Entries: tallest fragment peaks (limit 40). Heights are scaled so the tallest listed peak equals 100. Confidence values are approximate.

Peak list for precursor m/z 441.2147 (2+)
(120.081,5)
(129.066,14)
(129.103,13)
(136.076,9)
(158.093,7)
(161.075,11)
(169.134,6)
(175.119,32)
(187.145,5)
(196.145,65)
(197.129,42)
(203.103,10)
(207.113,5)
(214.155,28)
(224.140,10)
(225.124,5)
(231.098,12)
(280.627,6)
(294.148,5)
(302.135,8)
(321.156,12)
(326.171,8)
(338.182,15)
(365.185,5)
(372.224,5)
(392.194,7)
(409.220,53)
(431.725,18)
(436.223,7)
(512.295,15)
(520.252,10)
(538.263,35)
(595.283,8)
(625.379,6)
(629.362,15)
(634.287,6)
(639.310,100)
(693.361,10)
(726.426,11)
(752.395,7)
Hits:
1. GMGSLAAM[+15.9949]K, highly likely, 90%
Modified residues: oxidation on M8 | Elemental formula: C35H64N10O12S2 | Calculated mass: 880.4147 Da | Mass error: +0.2 ppm | Matched intensity: 13% | Cleavages seen: 4 of 8
What each peak is: 629.362 y7-CH4SO | 338.182 y7-H2O²⁺ | 129.103 y1-H2O | 161.075 a2 | 693.361 y7 | 436.223 y4 | 372.224 y4-CH4SO | 294.148 y2 | 365.185 y3
Likely also present: QITEAYR, 2+, precursor 440.73. Ions: 175.119 y1 | 409.220 y3 | 538.263 y4 | 639.310 y5 | 752.395 y6

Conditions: This one is from Moorella thermoacetica ATCC 39073. Experimental condition: strain: ATCC 39073. Cleavage enzyme: trypsin. Fragmentation: HCD; instrument: Orbitrap Fusion Lumos.